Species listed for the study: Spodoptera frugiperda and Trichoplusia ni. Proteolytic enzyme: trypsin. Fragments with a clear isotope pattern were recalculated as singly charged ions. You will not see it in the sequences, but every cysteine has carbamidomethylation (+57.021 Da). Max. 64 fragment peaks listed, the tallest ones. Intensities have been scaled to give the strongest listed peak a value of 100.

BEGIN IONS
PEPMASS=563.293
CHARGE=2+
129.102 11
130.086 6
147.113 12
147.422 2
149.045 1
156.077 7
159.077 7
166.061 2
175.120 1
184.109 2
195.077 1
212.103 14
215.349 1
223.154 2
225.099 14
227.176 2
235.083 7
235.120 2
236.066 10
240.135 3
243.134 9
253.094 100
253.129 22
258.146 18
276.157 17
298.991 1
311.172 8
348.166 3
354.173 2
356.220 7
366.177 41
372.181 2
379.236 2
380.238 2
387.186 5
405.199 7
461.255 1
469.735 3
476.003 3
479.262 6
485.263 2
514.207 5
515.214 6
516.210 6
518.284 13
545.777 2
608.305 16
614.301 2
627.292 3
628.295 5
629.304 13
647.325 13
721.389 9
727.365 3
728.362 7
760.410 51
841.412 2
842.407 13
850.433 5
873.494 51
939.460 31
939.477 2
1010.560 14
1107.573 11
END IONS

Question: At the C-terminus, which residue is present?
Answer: K, lysine.

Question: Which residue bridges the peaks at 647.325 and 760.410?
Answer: For a gap of 113.085, the match is leucine or isoleucine (L/I), with residue mass 113.084.

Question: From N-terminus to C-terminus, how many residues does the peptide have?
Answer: Residue count: 9.

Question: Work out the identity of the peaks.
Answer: 147.113 y1+, 276.157 y2+, 405.199 y3+, 518.284 y4+, 647.325 y5+, 760.410 y6+, 873.494 y7+, 1010.560 y8+, 253.094 b2+, 366.177 b3+, 479.262 b4+, 240.135 b4++, 608.305 b5+, 721.389 b6+, 850.433 b7+, 129.102 y1-H2O+, 130.086 y1-NH3+, 258.146 y2-H2O+, 387.186 y3-H2O+, 235.083 b2-H2O+, 348.166 b3-H2O+, 461.255 b4-H2O+, 225.099 a2+, 227.176 int IL, 243.134 int LE, 356.220 int ILE, 485.263 int LELE

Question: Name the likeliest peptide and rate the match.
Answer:
- DHILELEEK - almost certain, 99%

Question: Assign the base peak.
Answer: m/z: 253.094 | Ion: b2+ | Description: the first 2 residues (DH), charge 1+

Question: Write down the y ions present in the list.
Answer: y1, y2, y3, y4, y5, y6, y7 and y8.

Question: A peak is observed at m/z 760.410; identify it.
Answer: m/z 760.410 is y6+: the last 6 residues (LELEEK), charge 1+.